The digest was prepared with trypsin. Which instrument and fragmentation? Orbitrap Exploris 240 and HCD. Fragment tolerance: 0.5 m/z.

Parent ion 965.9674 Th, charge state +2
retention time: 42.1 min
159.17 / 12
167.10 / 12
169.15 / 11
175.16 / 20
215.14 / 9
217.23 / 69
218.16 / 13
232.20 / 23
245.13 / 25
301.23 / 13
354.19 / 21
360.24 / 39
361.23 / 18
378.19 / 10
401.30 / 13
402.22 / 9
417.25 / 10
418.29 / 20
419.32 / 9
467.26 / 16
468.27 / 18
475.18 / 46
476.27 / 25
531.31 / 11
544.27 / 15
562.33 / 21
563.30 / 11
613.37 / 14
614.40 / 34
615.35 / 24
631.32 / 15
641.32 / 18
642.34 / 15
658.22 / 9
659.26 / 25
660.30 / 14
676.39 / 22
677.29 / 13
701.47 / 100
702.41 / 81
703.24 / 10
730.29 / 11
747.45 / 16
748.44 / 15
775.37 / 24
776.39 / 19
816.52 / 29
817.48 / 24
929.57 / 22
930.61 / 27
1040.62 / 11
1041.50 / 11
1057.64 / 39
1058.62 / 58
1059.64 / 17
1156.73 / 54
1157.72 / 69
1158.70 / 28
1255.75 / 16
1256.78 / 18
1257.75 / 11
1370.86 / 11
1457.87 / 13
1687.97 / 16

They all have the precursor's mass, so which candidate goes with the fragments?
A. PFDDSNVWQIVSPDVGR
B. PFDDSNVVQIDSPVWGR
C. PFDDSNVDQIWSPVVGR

B, sequence PFDDSNVVQIDSPVWGR. For the b and y ions, the match counts are 10 for A, 16 for B and 12 for C.

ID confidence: near certain
Peaks accounted for: 701.47 -> y6, 217.23 -> a2, 1156.73 -> y10, 475.18 -> b4, 1057.64 -> y9, 360.24 -> b3, 614.40 -> y5, 816.52 -> y7, 245.13 -> b2, 659.26 -> b6-NH3, 775.37 -> b7, 232.20 -> y2, 676.39 -> b6, 929.57 -> y8, 562.33 -> b5, 175.16 -> y1, 418.29 -> y3, 1255.75 -> y11, 747.45 -> a7, 544.27 -> b5-H2O, 401.30 -> y3-NH3, 159.17 -> immonium W, 1040.62 -> y9-NH3, 215.14 -> y2-NH3